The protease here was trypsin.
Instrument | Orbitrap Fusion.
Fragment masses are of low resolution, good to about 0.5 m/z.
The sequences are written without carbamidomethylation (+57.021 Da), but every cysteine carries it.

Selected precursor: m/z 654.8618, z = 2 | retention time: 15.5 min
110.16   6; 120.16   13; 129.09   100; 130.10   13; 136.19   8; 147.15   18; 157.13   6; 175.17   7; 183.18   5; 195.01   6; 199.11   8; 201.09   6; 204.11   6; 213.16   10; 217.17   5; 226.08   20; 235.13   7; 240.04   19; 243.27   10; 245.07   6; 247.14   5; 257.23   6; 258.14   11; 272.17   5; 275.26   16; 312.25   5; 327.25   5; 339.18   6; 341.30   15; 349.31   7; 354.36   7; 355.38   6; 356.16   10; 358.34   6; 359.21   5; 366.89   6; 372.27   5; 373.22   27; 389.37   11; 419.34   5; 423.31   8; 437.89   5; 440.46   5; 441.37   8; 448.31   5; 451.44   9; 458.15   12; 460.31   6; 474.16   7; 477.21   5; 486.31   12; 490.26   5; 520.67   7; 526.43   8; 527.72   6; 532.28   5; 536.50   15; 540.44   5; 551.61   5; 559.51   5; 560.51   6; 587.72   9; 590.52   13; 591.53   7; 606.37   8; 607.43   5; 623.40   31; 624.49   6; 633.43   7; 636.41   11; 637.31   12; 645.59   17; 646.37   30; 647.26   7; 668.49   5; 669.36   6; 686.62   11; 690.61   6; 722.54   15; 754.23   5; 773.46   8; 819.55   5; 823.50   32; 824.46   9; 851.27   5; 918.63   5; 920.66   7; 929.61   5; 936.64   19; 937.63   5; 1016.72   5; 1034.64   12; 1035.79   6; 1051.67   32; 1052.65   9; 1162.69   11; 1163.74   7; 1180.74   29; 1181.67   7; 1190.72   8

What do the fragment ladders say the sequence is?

With a charge of 2+, the precursor at m/z 654.8618 amounts to 1307.709 Da as a neutral molecule.

The y ladder begins at 19.018 (water plus a proton) and is read from the C-terminus:
y1 147.15: +128.13 = K/Q
y2 275.26: +128.11 = K/Q
y3 389.37: +114.11 = N
y4 536.50: +147.13 = F
y5 623.40: +86.90 = S
y6 722.54: +99.14 = V
y7 823.50: +100.96 = T
y8 936.64: +113.14 = L/I
y9 1051.67: +115.03 = D
y10 1180.74: +129.07 = E
From the last y ion up to MH+: 127.98 = K/Q

Here is the b series, read from the N-terminus and starting from a proton (1.007):
b2 258.14: +257.13 = possibly A + W, or C(+57.02) + P, or E + K/Q, or R + T (order not shown)
b3 373.22: +115.08 = D
b4 486.31: +113.09 = L/I
b? 773.46: +287.15 = possibly M + R, or T + W (order not shown)
b? 920.66: +147.20 = F
b? 1162.69: +242.03 = possibly E + L/I, or K/Q + N (order not shown)
From the final b ion to the full peptide (MH+, water subtracted): 128.02 = K/Q

The matched peptide is KEDITVSFNKK, calculated mass 1307.709 Da. Caveat: nothing in these steps tells L from I or K from Q.

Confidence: almost certain
Ions assigned: 120.16 (Imm-F), 129.09 (y1-H2O), 147.15 (y1), 257.23 (y2-H2O), 258.14 (b2), 275.26 (y2), 312.25 (y5++), 356.16 (b3-NH3), 372.27 (y3-NH3), 373.22 (b3), 389.37 (y3), 486.31 (b4), 536.50 (y4), 606.37 (y5-NH3), 623.40 (y5), 624.49 (y5 iso1), 668.49 (b6-H2O), 669.36 (b6-NH3), 722.54 (y6), 773.46 (b7), 823.50 (y7), 824.46 (y7 iso1), 918.63 (y8-H2O), 920.66 (b8), 936.64 (y8), 937.63 (y8 iso1), 1034.64 (b9 or y9-NH3), 1051.67 (y9), 1052.65 (y9 iso1), 1162.69 (b10), 1180.74 (y10), 1181.67 (y10 iso1)